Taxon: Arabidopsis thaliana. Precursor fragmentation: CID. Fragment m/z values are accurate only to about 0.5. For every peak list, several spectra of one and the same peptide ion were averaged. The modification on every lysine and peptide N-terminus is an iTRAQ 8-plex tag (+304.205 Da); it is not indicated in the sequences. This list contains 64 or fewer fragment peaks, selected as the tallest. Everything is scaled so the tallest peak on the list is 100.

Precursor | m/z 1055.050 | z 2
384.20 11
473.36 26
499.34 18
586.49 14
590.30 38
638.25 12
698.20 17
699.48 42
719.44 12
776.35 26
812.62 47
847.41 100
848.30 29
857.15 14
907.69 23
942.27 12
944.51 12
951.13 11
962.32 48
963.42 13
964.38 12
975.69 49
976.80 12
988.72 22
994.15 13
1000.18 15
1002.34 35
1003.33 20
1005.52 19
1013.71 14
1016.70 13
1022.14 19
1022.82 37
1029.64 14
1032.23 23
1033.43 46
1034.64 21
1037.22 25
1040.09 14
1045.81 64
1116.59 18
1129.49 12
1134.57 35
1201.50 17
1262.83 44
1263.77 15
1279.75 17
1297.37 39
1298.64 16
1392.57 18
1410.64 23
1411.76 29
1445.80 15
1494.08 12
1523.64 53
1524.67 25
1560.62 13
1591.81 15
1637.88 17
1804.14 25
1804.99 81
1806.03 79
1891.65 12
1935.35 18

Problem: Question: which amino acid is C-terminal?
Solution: Arginine, R.

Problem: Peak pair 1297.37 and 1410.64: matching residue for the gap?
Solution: Gap of 113.27 observed, consistent with residue mass 113.08 for leucine or isoleucine (L/I).

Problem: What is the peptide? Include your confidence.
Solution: PAILLYTADAGENWDR [0.99]

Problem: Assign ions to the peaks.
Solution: 590.30 -> y4; 719.44 -> y5; 776.35 -> y6; 847.41 -> y7; 962.32 -> y8; 1033.43 -> y9; 1134.57 -> y10; 1297.37 -> y11; 1410.64 -> y12; 1523.64 -> y13; 473.36 -> b2; 586.49 -> b3; 699.48 -> b4; 812.62 -> b5; 975.69 -> b6; 1262.83 -> b9; 944.51 -> y8-H2O; 1116.59 -> y10-H2O; 1392.57 -> y12-H2O; 1045.81 -> p-H2O++; 848.30 -> y7 13C; 963.42 -> y8 13C; 976.80 -> b6 13C; 1263.77 -> b9 13C; 1524.67 -> y13 13C

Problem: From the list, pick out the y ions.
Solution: y4, y5, y6, y7, y8, y9, y10, y11, y12 and y13.